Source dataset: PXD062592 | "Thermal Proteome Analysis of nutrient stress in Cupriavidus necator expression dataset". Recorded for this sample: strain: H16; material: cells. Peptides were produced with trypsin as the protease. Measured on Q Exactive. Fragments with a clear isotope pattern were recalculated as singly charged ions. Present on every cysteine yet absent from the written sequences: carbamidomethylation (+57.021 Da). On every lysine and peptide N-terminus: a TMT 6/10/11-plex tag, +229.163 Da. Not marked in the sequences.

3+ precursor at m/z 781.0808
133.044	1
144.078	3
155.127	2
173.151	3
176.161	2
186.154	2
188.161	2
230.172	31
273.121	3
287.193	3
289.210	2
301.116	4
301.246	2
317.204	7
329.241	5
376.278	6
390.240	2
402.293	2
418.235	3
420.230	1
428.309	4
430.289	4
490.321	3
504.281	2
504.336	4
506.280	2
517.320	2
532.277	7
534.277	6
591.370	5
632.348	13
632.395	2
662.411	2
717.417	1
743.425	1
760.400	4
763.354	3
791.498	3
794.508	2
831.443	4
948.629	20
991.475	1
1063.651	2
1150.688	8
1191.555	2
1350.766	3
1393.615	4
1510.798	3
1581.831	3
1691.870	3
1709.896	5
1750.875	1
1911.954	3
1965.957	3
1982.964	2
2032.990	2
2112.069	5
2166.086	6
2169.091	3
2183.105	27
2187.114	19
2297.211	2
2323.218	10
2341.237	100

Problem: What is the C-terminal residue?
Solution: Lysine, K.

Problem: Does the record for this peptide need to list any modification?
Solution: Modifications to report: none.

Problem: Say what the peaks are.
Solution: 376.278 y1, 490.321 y2, 591.370 y3, 948.629 y4, 1063.651 y5, 1150.688 y6, 1350.766 y8, 1510.798 y9, 1581.831 y10, 1709.896 y11, 1911.954 y13, 317.204 b1, 430.289 b2, 517.320 b3, 632.348 b4, 760.400 b5, 831.443 b6, 991.475 b7, 1191.555 b9, 1393.615 b11, 1750.875 b12, 1965.957 b14, 1691.870 y11-H2O, 289.210 a1, 402.293 a2, 2341.237 precursor, 133.044 imm(C(cam)), 230.172 intact tag

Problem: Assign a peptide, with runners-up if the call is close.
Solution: SLSDQACAESDKTNK, 99%

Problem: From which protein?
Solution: Zn-dependent protease with chaperone function (htpX1, Q0K9K3), residues 68 to 82; it is shared, with other genes numbering 1.